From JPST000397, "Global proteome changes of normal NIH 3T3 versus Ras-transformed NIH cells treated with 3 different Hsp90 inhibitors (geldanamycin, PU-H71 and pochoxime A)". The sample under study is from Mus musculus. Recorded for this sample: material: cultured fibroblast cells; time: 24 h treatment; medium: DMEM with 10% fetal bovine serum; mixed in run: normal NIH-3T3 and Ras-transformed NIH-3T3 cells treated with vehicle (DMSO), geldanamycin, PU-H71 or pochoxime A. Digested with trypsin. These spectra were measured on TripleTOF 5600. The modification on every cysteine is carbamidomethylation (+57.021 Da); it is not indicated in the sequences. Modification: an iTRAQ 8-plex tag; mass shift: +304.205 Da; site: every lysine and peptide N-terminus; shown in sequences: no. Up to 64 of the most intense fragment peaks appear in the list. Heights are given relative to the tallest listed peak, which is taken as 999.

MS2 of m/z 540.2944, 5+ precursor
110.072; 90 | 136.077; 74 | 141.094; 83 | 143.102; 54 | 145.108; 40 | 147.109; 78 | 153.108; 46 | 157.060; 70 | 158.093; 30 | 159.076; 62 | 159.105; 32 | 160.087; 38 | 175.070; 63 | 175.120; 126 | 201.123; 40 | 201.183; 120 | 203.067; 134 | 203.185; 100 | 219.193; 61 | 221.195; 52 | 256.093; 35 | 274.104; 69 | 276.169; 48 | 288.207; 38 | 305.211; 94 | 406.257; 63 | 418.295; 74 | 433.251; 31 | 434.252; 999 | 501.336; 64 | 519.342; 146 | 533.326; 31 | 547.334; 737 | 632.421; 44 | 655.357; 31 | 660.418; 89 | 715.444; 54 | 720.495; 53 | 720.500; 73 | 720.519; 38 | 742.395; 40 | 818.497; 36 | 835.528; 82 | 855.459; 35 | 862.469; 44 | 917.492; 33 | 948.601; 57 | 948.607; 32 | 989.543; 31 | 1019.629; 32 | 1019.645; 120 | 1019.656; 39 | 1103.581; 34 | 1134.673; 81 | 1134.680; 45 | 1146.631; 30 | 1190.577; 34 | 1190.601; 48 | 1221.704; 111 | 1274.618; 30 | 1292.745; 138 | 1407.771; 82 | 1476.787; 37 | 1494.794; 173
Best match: LTLYDIAHTPGVAADLSHIETR
ID confidence: probable
Precursor mass error: -3.1 ppm; Explained intensity: 16%; Backbone bonds with an ion: 8 of 21; Source protein: Malate dehydrogenase, mitochondrial (Mdh2, P08249); Position in protein: 53-74; Taxon: Mus musculus; Neutral mass: 2696.436 Da; Order not fixed by the main ion series: Y4-D15, H18-E20
Explained peaks:
ion	m/z
immonium H	110.07
immonium Y	136.08
y1-NH3	158.09
y1	175.12
y2	276.17
intact tag	305.21
b1	418.30
b2-H2O	501.34
b2	519.34
b3	632.42
y5	655.36
y6	742.40
y7	855.46